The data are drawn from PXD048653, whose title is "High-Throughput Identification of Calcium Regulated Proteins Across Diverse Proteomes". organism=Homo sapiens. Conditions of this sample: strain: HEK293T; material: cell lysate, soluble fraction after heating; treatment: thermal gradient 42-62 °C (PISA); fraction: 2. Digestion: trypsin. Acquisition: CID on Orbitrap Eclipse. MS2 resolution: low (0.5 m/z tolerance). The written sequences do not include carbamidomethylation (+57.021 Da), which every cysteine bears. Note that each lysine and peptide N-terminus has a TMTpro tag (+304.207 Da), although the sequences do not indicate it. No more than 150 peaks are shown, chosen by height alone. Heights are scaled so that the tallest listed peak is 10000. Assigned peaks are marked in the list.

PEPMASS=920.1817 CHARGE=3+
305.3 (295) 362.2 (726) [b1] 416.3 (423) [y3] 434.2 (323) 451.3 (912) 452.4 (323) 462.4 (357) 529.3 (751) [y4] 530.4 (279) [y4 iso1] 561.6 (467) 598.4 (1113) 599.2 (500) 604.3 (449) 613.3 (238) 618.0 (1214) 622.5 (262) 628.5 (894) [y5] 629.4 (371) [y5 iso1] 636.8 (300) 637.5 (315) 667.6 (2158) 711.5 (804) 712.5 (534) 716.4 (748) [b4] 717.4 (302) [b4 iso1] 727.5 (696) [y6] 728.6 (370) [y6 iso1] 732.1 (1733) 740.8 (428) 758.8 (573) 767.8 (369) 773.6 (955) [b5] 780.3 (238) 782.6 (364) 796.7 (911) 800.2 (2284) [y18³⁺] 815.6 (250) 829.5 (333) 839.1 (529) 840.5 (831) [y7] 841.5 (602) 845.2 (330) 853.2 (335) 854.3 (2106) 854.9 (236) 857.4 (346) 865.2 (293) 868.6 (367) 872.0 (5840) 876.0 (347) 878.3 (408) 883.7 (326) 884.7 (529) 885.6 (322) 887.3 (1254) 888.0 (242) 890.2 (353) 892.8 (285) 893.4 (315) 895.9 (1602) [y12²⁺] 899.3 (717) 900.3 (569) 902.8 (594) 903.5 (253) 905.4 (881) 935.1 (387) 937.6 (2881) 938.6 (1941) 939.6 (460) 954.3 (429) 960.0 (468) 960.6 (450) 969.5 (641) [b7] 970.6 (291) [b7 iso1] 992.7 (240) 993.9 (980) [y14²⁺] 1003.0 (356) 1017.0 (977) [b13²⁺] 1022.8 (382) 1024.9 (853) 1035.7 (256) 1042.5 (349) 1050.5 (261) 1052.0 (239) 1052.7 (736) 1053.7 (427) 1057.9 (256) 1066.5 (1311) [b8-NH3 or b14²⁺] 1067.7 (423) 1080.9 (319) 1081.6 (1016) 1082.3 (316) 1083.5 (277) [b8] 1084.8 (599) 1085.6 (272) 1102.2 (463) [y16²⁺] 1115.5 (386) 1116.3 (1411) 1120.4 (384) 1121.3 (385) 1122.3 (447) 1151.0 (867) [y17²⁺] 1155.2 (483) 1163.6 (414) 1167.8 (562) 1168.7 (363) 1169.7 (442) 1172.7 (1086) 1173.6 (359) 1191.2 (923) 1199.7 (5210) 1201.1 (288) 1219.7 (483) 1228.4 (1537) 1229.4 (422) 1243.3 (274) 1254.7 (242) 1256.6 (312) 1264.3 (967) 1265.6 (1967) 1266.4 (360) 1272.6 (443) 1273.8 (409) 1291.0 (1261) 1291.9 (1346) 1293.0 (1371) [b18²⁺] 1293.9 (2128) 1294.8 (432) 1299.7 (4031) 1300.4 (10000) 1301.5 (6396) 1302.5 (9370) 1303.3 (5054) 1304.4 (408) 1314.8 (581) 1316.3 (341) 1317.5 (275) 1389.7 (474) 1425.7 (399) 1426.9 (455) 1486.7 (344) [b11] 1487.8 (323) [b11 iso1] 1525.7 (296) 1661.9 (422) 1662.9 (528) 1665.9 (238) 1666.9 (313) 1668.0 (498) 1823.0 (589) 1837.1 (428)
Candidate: GPPCGPVNCNEKIVVLLQR
P(correct): 0.90
Modified residues: only the fixed ones
Theoretical neutral mass: 2757.5279 Da
Error: -1.7 ppm
From protein: Proteasome activator complex subunit 1 (PSME1, Q06323)
Observed mass: 2757.523 Da